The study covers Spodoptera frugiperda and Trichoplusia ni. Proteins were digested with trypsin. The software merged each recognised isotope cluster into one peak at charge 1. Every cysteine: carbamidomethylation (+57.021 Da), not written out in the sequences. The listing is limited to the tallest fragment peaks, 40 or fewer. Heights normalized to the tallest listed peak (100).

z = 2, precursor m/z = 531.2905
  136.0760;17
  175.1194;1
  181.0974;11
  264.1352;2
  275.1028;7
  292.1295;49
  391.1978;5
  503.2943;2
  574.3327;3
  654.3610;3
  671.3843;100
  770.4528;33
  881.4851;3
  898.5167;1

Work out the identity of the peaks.
175.1194 y1, 503.2943 y4, 574.3327 y5, 671.3843 y6, 770.4528 y7, 898.5167 y8, 292.1295 b2, 391.1978 b3, 654.3610 y6-NH3, 881.4851 y8-NH3, 275.1028 b2-NH3, 264.1352 a2, 136.0760 immonium Y

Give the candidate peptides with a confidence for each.
YQVPASQLR (confident)

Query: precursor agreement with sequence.
By calculation the m/z is 531.2905, which means an error of -0.1 ppm.